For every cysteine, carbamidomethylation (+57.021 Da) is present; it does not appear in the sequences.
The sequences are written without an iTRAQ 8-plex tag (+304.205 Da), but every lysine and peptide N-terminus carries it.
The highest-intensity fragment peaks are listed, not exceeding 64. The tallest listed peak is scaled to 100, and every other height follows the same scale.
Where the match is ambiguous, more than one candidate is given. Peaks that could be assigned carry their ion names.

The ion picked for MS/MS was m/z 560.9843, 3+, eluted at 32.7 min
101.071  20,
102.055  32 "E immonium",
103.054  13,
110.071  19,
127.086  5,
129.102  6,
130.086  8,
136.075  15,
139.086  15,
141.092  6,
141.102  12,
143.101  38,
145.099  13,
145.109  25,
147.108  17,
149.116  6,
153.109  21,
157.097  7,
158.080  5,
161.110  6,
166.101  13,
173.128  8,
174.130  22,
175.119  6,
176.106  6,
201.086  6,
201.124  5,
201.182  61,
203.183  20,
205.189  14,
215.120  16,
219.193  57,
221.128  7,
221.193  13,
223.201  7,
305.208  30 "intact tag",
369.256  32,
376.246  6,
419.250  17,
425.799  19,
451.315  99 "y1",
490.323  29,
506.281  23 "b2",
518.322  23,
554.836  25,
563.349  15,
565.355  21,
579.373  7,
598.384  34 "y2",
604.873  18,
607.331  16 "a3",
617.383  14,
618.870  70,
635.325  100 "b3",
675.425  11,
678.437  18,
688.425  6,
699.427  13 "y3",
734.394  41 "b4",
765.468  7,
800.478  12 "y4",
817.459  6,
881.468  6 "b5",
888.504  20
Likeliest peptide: SNEVFTTFK
Reliability: 99%
PTMs: only the fixed ones; Formula: C63[13C]14H121N17[15N]2O22; Calculated monoisotopic mass: 1679.9344 Da; Mass error: -2.0 ppm; Explained intensity: 32%; Bond coverage: 7 of 8; Protein's organism: Ctenopharyngodon idella

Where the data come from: The digestion used trypsin. Measured on Q Exactive.